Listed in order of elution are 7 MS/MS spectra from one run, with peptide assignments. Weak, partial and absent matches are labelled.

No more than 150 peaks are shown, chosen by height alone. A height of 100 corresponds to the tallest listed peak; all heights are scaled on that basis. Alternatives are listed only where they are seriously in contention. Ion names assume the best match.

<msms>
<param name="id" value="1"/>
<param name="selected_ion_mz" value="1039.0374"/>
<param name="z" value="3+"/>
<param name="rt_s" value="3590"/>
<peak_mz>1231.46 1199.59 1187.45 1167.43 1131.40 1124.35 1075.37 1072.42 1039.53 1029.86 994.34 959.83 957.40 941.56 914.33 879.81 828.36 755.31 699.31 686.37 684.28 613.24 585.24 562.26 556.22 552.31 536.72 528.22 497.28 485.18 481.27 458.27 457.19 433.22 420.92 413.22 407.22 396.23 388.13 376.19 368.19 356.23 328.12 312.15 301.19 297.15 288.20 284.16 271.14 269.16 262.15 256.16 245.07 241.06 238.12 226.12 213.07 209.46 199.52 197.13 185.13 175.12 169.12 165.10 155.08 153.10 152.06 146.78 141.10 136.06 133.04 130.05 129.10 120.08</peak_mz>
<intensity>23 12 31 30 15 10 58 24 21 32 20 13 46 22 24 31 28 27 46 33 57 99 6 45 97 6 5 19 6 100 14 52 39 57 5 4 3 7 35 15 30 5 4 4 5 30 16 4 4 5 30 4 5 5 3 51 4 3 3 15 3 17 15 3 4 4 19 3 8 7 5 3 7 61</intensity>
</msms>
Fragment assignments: -
Top hit: not identified

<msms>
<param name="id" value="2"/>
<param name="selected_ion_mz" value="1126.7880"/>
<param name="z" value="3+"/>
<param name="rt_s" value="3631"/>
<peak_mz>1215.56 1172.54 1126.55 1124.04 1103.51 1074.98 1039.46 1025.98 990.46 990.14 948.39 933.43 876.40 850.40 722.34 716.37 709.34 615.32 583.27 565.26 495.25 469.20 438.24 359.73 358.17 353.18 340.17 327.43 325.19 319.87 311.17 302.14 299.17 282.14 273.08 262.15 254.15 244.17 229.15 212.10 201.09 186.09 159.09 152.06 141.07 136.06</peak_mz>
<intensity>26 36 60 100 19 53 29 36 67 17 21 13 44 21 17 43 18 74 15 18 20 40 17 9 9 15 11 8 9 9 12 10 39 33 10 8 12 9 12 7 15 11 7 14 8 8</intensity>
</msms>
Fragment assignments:
| m/z | ion |
|---|---|
| 262.15 | y2 |
| 615.32 | y5 |
| 716.37 | y6 |
| 876.40 | y7 |
| 186.09 | b2 |
| 299.17 | b3 |
| 282.14 | b3-NH3 |
| 353.18 | b4-NH3 |
| 583.27 | b6-NH3 |
| 302.14 | internal AET |
Top hit: QGLAETAS(ph)PVAVS(ph)LRS(ph)DGS(ph)ENLC(cam)TPQQSR (confidence 0.60); else QGLAET(ph)AS(ph)PVAVS(ph)LRS(ph)DGSENLC(cam)TPQQSR (confidence 0.10); else QGLAET(ph)AS(ph)PVAVS(ph)LRSDGS(ph)ENLC(cam)TPQQSR (confidence 0.05); else QGLAET(ph)AS(ph)PVAVSLRS(ph)DGS(ph)ENLC(cam)TPQQSR (confidence 0.05); else anything else (confidence 0.20)
Too few site-determining ions to place the modification firmly.

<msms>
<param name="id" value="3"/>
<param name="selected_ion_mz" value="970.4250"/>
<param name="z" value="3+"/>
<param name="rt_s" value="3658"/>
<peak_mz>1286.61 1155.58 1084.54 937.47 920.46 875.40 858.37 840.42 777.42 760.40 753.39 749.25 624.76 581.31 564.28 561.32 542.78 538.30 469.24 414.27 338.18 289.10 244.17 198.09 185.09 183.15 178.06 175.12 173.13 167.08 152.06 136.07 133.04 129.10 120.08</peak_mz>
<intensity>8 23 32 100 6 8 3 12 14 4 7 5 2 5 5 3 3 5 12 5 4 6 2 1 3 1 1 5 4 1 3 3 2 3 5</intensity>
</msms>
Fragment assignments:
| m/z | ion |
|---|---|
| 175.12 | y1 |
| 338.18 | y2 |
| 538.30 | y4 |
| 753.39 | y6 |
| 840.42 | y7 |
| 937.47 | y8 |
| 469.24 | y8²⁺ |
| 1084.54 | y9 |
| 542.78 | y9²⁺ |
| 1155.58 | y10 |
| 1286.61 | y11 |
| 875.40 | b8 |
| 581.31 | b6-H3PO4 |
| 777.42 | b8-H3PO4 |
| 858.37 | b8-NH3 |
| 167.08 | internal PS-H2O |
| 185.09 | internal PS |
| 289.10 | internal C(cam)Q |
| 120.08 | imm F |
| 133.04 | imm C(cam) |
Top hit: IGLNNS(ph)PVN(deam)GNSSC(cam)QMAFPSSQSLYR (confidence 0.65); else IGLNNS(ph)PVNGN(deam)SSC(cam)QMAFPSSQSLYR (confidence 0.20); else anything else (confidence 0.15)

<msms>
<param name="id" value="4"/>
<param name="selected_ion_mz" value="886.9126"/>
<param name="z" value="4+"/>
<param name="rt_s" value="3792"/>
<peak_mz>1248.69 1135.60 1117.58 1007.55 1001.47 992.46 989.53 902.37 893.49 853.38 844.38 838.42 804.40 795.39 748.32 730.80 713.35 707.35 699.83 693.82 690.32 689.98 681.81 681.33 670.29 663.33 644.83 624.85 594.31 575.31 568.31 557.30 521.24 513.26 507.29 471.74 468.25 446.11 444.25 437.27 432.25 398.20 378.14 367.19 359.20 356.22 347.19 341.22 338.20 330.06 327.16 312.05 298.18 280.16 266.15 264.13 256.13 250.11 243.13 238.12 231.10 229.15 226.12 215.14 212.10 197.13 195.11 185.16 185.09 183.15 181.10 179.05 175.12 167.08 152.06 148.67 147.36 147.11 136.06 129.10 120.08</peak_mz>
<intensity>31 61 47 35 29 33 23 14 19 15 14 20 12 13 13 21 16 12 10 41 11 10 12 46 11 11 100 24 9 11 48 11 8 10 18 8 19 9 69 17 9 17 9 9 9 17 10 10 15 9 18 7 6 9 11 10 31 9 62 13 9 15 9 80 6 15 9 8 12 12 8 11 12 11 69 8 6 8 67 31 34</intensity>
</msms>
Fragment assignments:
| m/z | ion |
|---|---|
| 147.11 | y1 |
| 347.19 | y3 |
| 444.25 | y4 |
| 670.29 | y12²⁺ |
| 902.37 | y16²⁺ |
| 243.13 | b2 |
| 356.22 | b3 |
| 1007.55 | b9 |
| 1135.60 | b10 |
| 568.31 | b10²⁺ |
| 1248.69 | b11 |
| 624.85 | b11²⁺ |
| 129.10 | y1-H2O |
| 513.26 | y5-H3PO4 |
| 713.35 | y7-H3PO4 |
| 471.74 | y9-H3PO4²⁺ |
| 748.32 | y14-H3PO4²⁺ |
| 853.38 | y16-H3PO4²⁺ |
| 338.20 | b3-H2O |
| 437.27 | b4-H2O |
| 989.53 | b9-H2O |
| 215.14 | a2 |
| 341.22 | internal VQL |
| 378.14 | internal LS(ph)P |
Top hit: ELLVSQHTVQLVGGLS(ph)PLSS(ph)PSDTKAES(ph)PAEK (confidence 0.60); else ELLVSQHTVQLVGGLS(ph)PLS(ph)SPSDTKAES(ph)PAEK (confidence 0.25); else anything else (confidence 0.15)
Too few site-determining ions to place the modification firmly.

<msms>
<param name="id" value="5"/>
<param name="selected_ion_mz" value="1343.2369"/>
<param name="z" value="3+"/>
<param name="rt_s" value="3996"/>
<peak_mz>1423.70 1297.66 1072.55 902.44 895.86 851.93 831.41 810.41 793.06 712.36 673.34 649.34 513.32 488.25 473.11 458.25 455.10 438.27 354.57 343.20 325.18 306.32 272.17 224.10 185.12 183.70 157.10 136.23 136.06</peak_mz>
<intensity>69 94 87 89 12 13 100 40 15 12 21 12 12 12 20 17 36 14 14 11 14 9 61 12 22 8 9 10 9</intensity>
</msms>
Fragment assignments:
| m/z | ion |
|---|---|
| 272.17 | y2 |
| 458.25 | y3 |
| 673.34 | y5 |
| 831.41 | y7 |
| 902.44 | y8 |
| 1072.55 | y10 |
| 1297.66 | y12 |
| 649.34 | y12²⁺ |
| 343.20 | b4 |
| 1423.70 | y14-H3PO4 |
| 810.41 | y16-H3PO4²⁺ |
| 325.18 | b4-H2O |
| 438.27 | b5-H2O |
| 157.10 | internal VG |
Top hit: ALASIYS(ph)PDHS(ph)SNNFSSSPSTPVGS(ph)PQGLAGTSQWPR (confidence 0.70); else ALASIY(ph)S(ph)PDHSSNNFSSSPSTPVGS(ph)PQGLAGTSQWPR (confidence 0.15); else anything else (confidence 0.15)
Too few site-determining ions to place the modification firmly.

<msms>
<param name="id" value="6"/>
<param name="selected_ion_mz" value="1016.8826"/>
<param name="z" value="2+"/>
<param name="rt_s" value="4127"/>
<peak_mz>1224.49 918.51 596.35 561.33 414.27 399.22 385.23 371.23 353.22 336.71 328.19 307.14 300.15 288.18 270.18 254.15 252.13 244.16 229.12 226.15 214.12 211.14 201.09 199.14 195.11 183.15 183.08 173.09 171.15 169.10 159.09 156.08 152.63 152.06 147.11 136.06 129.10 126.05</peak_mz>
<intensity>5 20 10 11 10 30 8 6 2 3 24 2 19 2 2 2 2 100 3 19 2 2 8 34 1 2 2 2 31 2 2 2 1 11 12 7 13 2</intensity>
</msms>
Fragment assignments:
| m/z | ion |
|---|---|
| 147.11 | y1 |
| 244.16 | y2 |
| 414.27 | y4 |
| 561.33 | y5 |
| 199.14 | b2 |
| 328.19 | b3 |
| 399.22 | b4 |
| 129.10 | y1-H2O |
| 226.15 | y2-H2O |
| 171.15 | a2 |
| 371.23 | a4 |
| 173.09 | internal EA-CO |
| 183.08 | internal EA-H2O |
| 183.15 | internal IP-CO |
| 201.09 | internal EA |
| 211.14 | internal IP |
| 214.12 | internal VN |
| 229.12 | internal VE |
| 300.15 | internal VEA |
Top hit: VVEAVNS(ph)DS(ph)DS(ph)EFGIPK (confidence 0.85); else anything else (confidence 0.15)
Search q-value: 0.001

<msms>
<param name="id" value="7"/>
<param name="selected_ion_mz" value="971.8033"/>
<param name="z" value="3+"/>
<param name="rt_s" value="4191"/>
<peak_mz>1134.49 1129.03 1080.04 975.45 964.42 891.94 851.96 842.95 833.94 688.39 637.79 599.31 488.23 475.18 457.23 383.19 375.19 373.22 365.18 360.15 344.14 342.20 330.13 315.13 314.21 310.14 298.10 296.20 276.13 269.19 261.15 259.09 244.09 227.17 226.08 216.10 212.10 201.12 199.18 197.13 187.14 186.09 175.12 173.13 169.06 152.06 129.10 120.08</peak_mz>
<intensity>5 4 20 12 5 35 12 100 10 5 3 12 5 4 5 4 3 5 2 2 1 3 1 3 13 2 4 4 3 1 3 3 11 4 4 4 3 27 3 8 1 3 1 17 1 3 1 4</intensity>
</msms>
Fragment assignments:
| m/z | ion |
|---|---|
| 175.12 | y1 |
| 373.22 | y3 |
| 599.31 | y5 |
| 1134.49 | y9 |
| 891.94 | y15²⁺ |
| 1129.03 | y19²⁺ |
| 201.12 | b2 |
| 314.21 | b3 |
| 688.39 | y12-H3PO4²⁺ |
| 842.95 | y15-H3PO4²⁺ |
| 1080.04 | y19-H3PO4²⁺ |
| 296.20 | b3-H2O |
| 173.13 | a2 |
| 199.18 | internal IL-CO |
| 227.17 | internal IL |
| 310.14 | internal DPP |
| 342.20 | internal ILD |
| 344.14 | internal LDD |
| 360.15 | internal DPF |
| 457.23 | internal ILDD |
| 475.18 | internal DDPF |
| 120.08 | imm F |
Top hit: TVILDDPFDDPPDLLIPDRS(ph)PEPTR (confidence 0.90)
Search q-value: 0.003; Specificity: one end was not made by the enzyme

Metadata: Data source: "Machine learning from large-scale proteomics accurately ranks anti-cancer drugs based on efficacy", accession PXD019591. Organism: Homo sapiens. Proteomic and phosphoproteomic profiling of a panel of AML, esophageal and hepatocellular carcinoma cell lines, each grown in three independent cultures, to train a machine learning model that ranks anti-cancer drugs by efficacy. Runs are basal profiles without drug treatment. Recorded for this sample: material: cancer cell line. Digestion protease: trypsin. Data acquired on Q Exactive Plus.